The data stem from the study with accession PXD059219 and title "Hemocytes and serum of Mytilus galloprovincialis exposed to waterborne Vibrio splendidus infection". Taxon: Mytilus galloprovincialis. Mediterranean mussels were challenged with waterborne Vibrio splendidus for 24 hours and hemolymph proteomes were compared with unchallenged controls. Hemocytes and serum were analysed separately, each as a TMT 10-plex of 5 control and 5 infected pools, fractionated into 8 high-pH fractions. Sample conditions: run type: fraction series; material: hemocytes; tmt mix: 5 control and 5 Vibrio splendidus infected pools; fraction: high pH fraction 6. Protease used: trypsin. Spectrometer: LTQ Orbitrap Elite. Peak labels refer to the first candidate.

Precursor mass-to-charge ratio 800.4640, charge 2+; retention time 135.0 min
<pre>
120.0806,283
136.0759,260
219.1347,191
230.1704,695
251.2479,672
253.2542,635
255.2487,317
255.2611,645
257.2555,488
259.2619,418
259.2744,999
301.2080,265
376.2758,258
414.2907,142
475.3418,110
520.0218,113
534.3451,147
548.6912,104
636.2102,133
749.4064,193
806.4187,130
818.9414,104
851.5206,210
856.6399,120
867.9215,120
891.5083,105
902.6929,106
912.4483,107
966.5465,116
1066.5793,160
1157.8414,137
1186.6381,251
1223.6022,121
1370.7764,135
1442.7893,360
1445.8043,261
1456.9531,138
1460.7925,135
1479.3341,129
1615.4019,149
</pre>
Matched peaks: y1+ 376.2758, y3+ 534.3451, y6+ 851.5206, y7+ 966.5465, y9+ 1186.6381, b1+ 301.2080, b2+ 414.2907, b5+ 749.4064, b6+ 806.4187, b8+ 1066.5793, imm. F 120.0806, imm. Y 136.0759, cleaved tag 230.1704
Ranking: {"(+229.16)-AIGYDGIFSAK(+229.16)": "firm, 99%"}
Elemental formula: C69[13C]8H120N14[15N]2O20; Precursor mass error: +3.8 ppm; Matched intensity: 31%; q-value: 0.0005; Residues the ladder does not order: G3-Y4, I7-F8, S9-A10